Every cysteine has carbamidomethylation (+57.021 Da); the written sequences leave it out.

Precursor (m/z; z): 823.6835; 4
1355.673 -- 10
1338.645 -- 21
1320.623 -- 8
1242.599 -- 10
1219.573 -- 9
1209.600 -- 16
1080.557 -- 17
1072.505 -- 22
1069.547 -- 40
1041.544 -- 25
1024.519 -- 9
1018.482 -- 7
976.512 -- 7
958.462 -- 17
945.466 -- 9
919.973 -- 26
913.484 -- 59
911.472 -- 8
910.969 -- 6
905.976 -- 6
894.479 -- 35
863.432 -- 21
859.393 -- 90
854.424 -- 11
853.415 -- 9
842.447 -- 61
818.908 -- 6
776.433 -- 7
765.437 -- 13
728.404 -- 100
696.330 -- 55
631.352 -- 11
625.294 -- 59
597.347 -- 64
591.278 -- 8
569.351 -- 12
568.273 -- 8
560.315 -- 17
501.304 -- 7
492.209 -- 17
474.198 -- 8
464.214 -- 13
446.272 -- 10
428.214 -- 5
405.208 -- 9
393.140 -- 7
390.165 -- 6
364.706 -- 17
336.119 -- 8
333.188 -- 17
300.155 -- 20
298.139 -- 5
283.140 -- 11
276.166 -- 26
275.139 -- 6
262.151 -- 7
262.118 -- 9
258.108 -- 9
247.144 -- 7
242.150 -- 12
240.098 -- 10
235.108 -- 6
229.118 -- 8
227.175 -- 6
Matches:
1. RVNGGLPAEWEEKTSAIIADLQANPANIASR, near certain, 99%
Chemical formula: C142H231N43O47
Share of listed intensity explained: 60%
Cleavages seen: 19 of 30
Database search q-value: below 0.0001
Source protein: Transketolase (tktA, B6EMW0)
Location: 328-358
Organism: Aliivibrio salmonicida
Neutral mass: 3290.705 Da
Ion assignments: 227.18 int. II, 229.12 int. DL, 242.15 int. LQ, 262.15 y2, 283.14 int. ANP, 298.14 int. PAE, 300.16 int. IAD, 333.19 y3, 364.71 y7 2+, 428.21 int. ADLQ, 446.27 y4, 560.32 y5, 569.35 a6, 597.35 b6, 631.35 y6, 728.40 y7, 765.44 b8, 818.91 b15-H2O 2+, 842.45 y8, 854.42 b16-H2O 2+, 863.43 b16 2+, 894.48 b9, 910.97 b17-H2O 2+, 911.47 b26 3+, 913.48 y9, 919.97 b17 2+, 976.51 b18 2+, 1024.52 y10-NH3, 1041.54 y10, 1069.55 b20 2+, 1080.56 b10, 1209.60 b11, 1320.62 b12-H2O, 1338.65 b12

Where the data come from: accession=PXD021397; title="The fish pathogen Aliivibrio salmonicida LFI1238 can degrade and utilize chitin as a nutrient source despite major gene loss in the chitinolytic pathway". Sample source (organism): Aliivibrio salmonicida LFI1238. Recorded for this sample: strain: LFI1238; medium: minimal medium with 1% beta-chitin as sole carbon source; time: mid-exponential phase. Protein digestion was performed with trypsin. MS/MS on Q Exactive, fragmentation by HCD.